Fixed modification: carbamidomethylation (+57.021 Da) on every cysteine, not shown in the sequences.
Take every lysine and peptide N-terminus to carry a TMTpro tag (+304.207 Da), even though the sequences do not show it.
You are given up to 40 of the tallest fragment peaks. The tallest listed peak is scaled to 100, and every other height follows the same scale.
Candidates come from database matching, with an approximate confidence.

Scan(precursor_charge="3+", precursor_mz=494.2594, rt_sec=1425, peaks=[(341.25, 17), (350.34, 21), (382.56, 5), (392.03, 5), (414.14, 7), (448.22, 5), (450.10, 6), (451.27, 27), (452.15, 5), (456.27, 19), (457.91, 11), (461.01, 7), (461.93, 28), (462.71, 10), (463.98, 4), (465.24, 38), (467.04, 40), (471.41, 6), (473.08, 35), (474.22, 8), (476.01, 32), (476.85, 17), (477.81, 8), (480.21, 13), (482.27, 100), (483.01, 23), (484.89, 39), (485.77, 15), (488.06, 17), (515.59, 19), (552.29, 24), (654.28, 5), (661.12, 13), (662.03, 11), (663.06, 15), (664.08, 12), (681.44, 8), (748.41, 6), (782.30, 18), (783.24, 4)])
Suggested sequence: M[Oxidation]DSQM[Oxidation]TK
Confidence in the match: high
PTMs: oxidation on M1 and oxidation on M5; Formula: C48[13C]14H107N11[15N]4O21S2; Monoisotopic mass: 1479.7558 Da; Precursor mass error: +0.4 ppm; Intensity explained: 29%; Bond coverage: 5 of 6; Observed mass: 1479.756 Da; Residues whose order the peaks leave open: M1-D2
Fragment assignments: 451.27: y1 +K; 552.29: y2 +T; 350.34: y3++ +M[Oxidation]; 414.14: y4++ +Q; 457.91: y5++ +S; 654.28: b3 +M[Oxidation]DS; 782.30: b4 +Q; 465.24: b5++ +M[Oxidation]; 681.44: y3-H2O; 456.27: b5-H2O++; 515.59: b6++ or y6++; 783.24: b4 13C

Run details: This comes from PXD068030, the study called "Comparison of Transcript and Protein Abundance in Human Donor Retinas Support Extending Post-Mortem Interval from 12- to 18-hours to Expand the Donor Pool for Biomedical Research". Sampled organism(s): Homo sapiens. Cleaved with trypsin. Fragmentation: CID; instrument: Orbitrap Eclipse. Fragment tolerance: 0.5 m/z.